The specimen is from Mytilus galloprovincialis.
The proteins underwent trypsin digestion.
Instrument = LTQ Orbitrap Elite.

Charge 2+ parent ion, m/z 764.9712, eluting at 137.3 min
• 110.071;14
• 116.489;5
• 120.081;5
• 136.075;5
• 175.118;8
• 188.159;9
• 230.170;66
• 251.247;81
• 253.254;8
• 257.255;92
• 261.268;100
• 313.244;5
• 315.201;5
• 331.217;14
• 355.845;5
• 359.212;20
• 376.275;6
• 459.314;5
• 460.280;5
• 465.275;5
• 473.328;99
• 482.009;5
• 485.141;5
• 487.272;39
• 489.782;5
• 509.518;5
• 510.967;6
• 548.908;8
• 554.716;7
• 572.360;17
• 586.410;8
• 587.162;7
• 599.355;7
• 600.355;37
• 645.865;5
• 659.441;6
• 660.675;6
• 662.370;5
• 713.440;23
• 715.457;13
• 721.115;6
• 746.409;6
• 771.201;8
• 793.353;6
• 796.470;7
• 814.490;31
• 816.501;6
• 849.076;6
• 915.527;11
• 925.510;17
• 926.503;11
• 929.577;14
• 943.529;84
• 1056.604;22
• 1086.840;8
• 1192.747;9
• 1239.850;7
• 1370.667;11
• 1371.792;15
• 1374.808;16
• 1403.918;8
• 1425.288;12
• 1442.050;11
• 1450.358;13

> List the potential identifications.
[TMT6plex]-EQLLTEIPK[TMT6plex]
Conf.: confident

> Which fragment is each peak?
376.275 (y1), 473.328 (y2), 586.410 (y3), 715.457 (y4), 816.501 (y5), 929.577 (y6), 359.212 (b1), 487.272 (b2), 600.355 (b3), 713.440 (b4), 814.490 (b5), 943.529 (b6), 1056.604 (b7), 796.470 (b5-H2O), 925.510 (b6-H2O), 926.503 (b6-NH3), 331.217 (a1), 572.360 (a3), 230.170 (intact tag)

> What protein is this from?
D-3-phosphoglycerate dehydrogenase (MGAL_10B088434, A0A8B6CAF7), residues 38 to 46.

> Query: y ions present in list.
y1, y2, y3, y4, y5 and y6.

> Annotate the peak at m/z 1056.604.
That peak, m/z 1056.604, is b7: the first 7 residues (EQLLTEI), charge 1+.

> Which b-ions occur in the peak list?
b1, b2, b3, b4, b5, b6 and b7.